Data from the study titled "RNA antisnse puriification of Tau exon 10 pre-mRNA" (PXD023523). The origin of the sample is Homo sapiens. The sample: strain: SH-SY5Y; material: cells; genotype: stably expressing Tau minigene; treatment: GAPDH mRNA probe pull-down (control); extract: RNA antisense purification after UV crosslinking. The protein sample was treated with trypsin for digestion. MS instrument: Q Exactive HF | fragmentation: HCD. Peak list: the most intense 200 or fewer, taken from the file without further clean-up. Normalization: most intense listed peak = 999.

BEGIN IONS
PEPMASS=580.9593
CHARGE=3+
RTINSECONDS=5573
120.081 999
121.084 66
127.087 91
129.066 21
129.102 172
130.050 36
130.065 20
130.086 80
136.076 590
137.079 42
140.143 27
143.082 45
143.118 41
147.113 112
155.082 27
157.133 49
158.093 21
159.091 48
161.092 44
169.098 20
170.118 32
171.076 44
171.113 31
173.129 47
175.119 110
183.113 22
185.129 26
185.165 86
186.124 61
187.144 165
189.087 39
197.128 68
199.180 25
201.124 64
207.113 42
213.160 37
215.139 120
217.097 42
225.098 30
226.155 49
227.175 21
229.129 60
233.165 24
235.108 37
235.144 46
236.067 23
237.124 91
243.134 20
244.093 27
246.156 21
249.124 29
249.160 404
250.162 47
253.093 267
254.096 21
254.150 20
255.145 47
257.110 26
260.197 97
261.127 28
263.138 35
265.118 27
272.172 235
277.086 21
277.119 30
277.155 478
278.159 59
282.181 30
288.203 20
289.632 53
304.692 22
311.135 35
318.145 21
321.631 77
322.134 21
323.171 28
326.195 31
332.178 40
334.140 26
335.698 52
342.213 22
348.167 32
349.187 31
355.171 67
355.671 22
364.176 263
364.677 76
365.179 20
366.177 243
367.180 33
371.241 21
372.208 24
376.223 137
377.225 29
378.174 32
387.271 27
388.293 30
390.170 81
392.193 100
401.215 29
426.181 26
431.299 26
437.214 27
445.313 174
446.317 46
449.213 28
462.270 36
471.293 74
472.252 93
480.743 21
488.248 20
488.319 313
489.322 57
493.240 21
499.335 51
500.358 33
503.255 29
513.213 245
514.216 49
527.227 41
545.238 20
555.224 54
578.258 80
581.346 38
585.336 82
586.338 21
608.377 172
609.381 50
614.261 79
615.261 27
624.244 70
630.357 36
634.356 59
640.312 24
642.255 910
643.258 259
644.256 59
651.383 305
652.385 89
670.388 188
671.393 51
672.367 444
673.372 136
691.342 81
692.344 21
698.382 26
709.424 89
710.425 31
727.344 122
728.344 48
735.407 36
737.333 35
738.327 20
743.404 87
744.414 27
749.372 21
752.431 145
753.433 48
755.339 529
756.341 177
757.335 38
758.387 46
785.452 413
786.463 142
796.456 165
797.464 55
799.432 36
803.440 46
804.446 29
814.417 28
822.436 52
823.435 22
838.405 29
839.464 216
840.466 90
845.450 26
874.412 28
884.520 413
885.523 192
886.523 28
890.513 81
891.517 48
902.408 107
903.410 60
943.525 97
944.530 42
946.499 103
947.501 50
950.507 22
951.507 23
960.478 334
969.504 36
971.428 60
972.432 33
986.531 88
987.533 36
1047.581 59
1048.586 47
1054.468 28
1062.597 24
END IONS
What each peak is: y1 147.11; y2 260.20; y3 431.30; y4 488.32; y5 651.38; y5²⁺ 326.20; y6 752.43; y7 839.46; y8 986.53; b2 253.09; b3 366.18; b4 513.21; b4²⁺ 257.11; b5 642.26; b5²⁺ 321.63; b6 755.34; b6²⁺ 378.17; b7 902.41; y1-H2O 129.10; y1-NH3 130.09; y4-NH3 471.29; y5-NH3 634.36; y6-NH3 735.41; y7-NH3 822.44; y8-NH3 969.50; b3-H2O 348.17; b4-CH4SO 449.21; b5-CH4SO 578.26; b5-H2O 624.24; b6-CH4SO 691.34; b6-H2O 737.33; b7-CH4SO 838.41; b8-H2O 971.43; a2 225.10; a5 614.26; a6 727.34; a7 874.41; int. ST-CO 161.09; int. ST-H2O 171.08; int. ST 189.09; int. FS-CO 207.11; int. EI-CO 215.14; int. FS-H2O 217.10; int. GK[Carbamyl] 229.13; int. FS 235.11; int. TY-CO 237.12; int. EI 243.13; int. IM[Oxidation] 261.13; int. TY 265.12; int. M[Oxidation]E 277.09; int. GK[Carbamyl]I 342.21; int. IM[Oxidation]E 390.17; int. YGK[Carbamyl] 392.19; int. TYGK[Carbamyl] 493.24; int. IM[Oxidation]EI 503.26; int. HIM[Oxidation]E 527.23; F immonium 120.08; Y immonium 136.08; F immonium M+1 121.08; Y immonium M+1 137.08; b2 M+1 254.10; b5²⁺ M+1 322.13; b3 M+1 367.18; y4 M+1 489.32; b4 M+1 514.22; a5 M+1 615.26; b5 M+1 643.26; b5 M+2 644.26; y5 M+1 652.39; b6-CH4SO M+1 692.34; a6 M+1 728.34; y6 M+1 753.43; b6 M+1 756.34; y7-NH3 M+1 823.44; y7 M+1 840.47; b7 M+1 903.41; b8-H2O M+1 972.43; y8 M+1 987.53
Candidate sequences:
- DHIM[Oxidation]EIFSTYGK[Carbamyl]IK | 90%
Chemical formula: C78H121N19O24S
Theoretical neutral mass: 1739.8553 Da
Precursor error: +0.5 ppm
Explained intensity: 50%
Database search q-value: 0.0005
Protein: RNA-binding protein with serine-rich domain 1 (RNPS1, Q15287)
Species: Homo sapiens
Observed mass: 1739.856 Da